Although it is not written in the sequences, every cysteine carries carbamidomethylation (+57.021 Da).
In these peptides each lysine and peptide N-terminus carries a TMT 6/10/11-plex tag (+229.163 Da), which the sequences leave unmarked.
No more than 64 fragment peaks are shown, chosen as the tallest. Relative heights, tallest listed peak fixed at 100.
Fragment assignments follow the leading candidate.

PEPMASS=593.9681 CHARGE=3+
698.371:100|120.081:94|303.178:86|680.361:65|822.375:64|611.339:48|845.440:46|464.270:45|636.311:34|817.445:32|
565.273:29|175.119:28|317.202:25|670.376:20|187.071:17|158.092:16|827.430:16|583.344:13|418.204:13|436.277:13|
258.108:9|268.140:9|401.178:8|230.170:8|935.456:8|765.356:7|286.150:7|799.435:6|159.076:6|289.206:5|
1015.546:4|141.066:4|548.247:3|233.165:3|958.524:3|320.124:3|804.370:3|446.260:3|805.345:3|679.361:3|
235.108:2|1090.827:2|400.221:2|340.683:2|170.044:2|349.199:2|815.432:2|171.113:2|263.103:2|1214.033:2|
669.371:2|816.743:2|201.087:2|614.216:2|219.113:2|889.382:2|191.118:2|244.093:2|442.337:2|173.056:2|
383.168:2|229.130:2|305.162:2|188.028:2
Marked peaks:
  175.119 y1 +R
  303.178 y3 +GA
  418.204 y4 +D
  565.273 y5 +F
  636.311 y6 +A
  765.356 y7 +E
  822.375 y8 +G
  935.456 y9 +L
  317.202 b1 +S
  464.270 b2 +F
  611.339 b3 +F
  698.371 b4 +S
  845.440 b5 +F
  958.524 b6 +L
  1015.546 b7 +G
  158.092 y1-NH3
  229.130 y2-NH3
  286.150 y3-NH3
  401.178 y4-NH3
  548.247 y5-NH3
  804.370 y8-H2O
  805.345 y8-NH3
  446.260 b2-H2O
  680.361 b4-H2O
  827.430 b5-H2O
  289.206 a1
  436.277 a2
  583.344 a3
  670.376 a4
  817.445 a5
  159.076 internal GE-CO
  171.113 internal LG
  173.056 internal DG
  187.071 internal GE
  191.118 internal AF-CO
  201.087 internal EA
  219.113 internal AF
  235.108 internal FS
  244.093 internal DGA
  258.108 internal GEA
  263.103 internal FD
  320.124 internal FDG
  120.081 imm(F)
  230.170 intact tag
Top candidate: SFFSFLGEAFDGAR
Match confidence: 99%
Modified residues: only the fixed ones; Matched intensity: 94%; Measured neutral mass: 1778.882 Da; Order taken from the database: G12-A13

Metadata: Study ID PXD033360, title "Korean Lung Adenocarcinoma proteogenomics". Sample: Homo sapiens. Conditions of this sample: material: lung tissue; clinical group: never-smoker lung adenocarcinoma without EGFR or ALK alteration; extract: tryptic peptides, high-pH reversed-phase fraction, global proteome; fraction: 24. Digested with trypsin. The measurements used Q Exactive as the mass spectrometer and HCD for fragmentation.